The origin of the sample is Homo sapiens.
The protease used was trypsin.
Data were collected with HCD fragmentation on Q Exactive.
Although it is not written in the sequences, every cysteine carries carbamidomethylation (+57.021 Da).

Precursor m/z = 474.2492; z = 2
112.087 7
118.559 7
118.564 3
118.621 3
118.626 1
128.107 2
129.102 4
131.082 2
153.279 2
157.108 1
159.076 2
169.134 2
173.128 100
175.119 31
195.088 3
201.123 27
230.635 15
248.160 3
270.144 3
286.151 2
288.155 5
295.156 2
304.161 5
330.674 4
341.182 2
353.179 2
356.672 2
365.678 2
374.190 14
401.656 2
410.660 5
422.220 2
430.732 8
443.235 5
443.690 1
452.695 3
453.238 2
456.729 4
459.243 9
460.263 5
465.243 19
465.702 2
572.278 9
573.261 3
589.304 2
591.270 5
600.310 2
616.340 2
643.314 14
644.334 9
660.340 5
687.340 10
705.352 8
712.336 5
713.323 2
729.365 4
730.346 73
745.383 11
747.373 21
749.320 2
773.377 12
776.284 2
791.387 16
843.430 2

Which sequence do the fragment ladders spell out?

The precursor ion (m/z 474.2492, charge 2+) has a neutral mass of 946.484 Da.

y series, read from the C-terminus, beginning at water plus a proton (19.018):
y1 175.119: +156.101 = R
y2 304.161: +129.042 = E
y3 460.263: +156.102 = R
y4 589.304: +129.041 = E
y5 660.340: +71.036 = A
y6 747.373: +87.033 = S
What is left from the last y ion to MH+: 200.12 = a gap consistent with L/I + S, or T + V

b fragments, read from the N-terminus, starting with one proton (1.007):
b2 201.123: +200.116 = a gap consistent with L/I + S, or T + V
b3 288.155: +87.032 = S
b? 644.334: +356.179 = unidentified residues
b? 773.377: +129.043 = E
MH+ less water exceeds the last b ion by 156.10, corresponding to R

Reading, N- to C-terminus: [200.116]SAERER (unresolved stretches are given as masses).

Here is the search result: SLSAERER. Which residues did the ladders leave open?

SL weighs 200.116, for the gap of 200.116.
The whole peptide comes to 946.483 Da, against 946.484 measured.

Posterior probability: 99%
Peak labels: 173.128 [a2+], 730.346 [y6-NH3+], 175.119 [y1+], 201.123 [b2+], 747.373 [y6+], 465.243 [p-H2O++], 643.314 [y5-NH3+], 374.190 [y6++], 773.377 [b7+], 745.383 [a7+], 572.278 [y4-NH3+], 644.334 [b6+], 430.732 [y7++], 112.087 [imm R-NH3], 304.161 [y2+], 460.263 [y3+], 288.155 [b3+], 443.235 [y3-NH3+], 660.340 [y5+], 729.365 [y6-H2O+], 330.674 [y5++], 270.144 [b3-H2O+], 159.076 [int(SA)], 422.220 [y7-NH3++], 365.678 [y6-NH3++], 589.304 [y4+], 286.151 [y2-H2O+], 131.082 [int(SA-CO)], 341.182 [b4-H2O+], 843.430 [y7-NH3+], 616.340 [a6+], 295.156 [y4++], 157.108 [y1-H2O+]